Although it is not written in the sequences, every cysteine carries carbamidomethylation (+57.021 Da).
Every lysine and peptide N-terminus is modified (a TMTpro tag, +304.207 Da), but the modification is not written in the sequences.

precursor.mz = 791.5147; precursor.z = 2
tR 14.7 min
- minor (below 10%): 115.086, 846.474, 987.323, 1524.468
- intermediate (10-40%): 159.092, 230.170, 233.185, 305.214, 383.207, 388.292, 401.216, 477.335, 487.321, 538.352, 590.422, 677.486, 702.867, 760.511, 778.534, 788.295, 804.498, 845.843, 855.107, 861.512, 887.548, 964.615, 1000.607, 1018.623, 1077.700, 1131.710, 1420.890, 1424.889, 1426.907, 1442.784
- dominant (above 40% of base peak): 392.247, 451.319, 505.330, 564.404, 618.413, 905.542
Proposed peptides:
  SLIWTLLK - 0.99
PTMs: only the fixed ones
Formula: C64[13C]14H130N12[15N]4O17
Monoisotopic mass: 1581.0151 Da
Mass error: -0.2 ppm
Cleavages seen: 7 of 7
Source protein: Oxysterol-binding protein-related protein 8 (OSBPL8, Q9BZF1)
Residues: 405-412
Organism: Homo sapiens
Precursor neutral mass: 1581.015 Da
Residues whose order the peaks leave open: none
Ion assignments: 618.413 is b3, 505.330 is b2, 451.319 is y1, 392.247 is b1, 564.404 is y2, 905.542 is b5, 804.498 is b4, 964.615 is y5, 305.214 is cleaved tag, 677.486 is y3, 778.534 is y4, 590.422 is a3, 1000.607 is b6-H2O, 477.335 is a2, 1131.710 is b7, 401.216 is int(IWT), 1018.623 is b6, 159.092 is Imm-W, 487.321 is b2-H2O, 1077.700 is y6, 383.207 is int(IWT-H2O)

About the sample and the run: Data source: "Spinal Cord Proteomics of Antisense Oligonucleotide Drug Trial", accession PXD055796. The sample was obtained from Homo sapiens. The sample: run type: fraction series; material: spinal cord tissue; extract: high-pH reversed-phase peptide fraction; fraction: 62. The protease here was trypsin. Spectra from Orbitrap Astral, fragmentation method HCD.